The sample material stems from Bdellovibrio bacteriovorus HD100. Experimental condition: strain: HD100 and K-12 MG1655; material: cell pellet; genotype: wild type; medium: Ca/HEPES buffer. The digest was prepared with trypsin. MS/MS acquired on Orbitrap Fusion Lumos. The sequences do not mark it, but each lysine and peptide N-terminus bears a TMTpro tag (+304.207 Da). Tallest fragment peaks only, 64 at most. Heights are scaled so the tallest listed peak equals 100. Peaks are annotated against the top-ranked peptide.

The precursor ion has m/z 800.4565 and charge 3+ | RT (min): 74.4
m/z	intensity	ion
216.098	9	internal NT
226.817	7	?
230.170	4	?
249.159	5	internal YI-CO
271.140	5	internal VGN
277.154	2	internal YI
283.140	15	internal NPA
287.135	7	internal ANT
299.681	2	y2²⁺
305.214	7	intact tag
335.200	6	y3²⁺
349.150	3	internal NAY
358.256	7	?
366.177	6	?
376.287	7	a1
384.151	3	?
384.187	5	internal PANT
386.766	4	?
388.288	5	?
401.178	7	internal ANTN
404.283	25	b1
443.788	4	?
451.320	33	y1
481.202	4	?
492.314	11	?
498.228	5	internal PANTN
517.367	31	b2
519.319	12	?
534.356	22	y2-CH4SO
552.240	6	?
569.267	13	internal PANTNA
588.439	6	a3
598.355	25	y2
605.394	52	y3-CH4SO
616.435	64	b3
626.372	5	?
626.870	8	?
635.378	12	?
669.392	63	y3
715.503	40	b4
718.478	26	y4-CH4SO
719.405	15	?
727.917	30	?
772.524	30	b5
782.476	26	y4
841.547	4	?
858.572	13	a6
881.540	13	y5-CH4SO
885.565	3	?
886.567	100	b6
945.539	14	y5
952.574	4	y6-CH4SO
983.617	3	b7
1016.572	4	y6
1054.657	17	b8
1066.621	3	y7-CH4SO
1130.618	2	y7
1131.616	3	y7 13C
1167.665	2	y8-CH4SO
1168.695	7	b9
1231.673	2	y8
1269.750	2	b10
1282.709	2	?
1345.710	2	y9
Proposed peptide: VLVVGNPANTNAYIAM[+15.9949]K, high
Monoisotopic mass: 2398.3539 Da
Intensity explained: 83%
Bond coverage: 16 of 16
Taxon: Bdellovibrio bacteriovorus
Order not shown by the fragments: none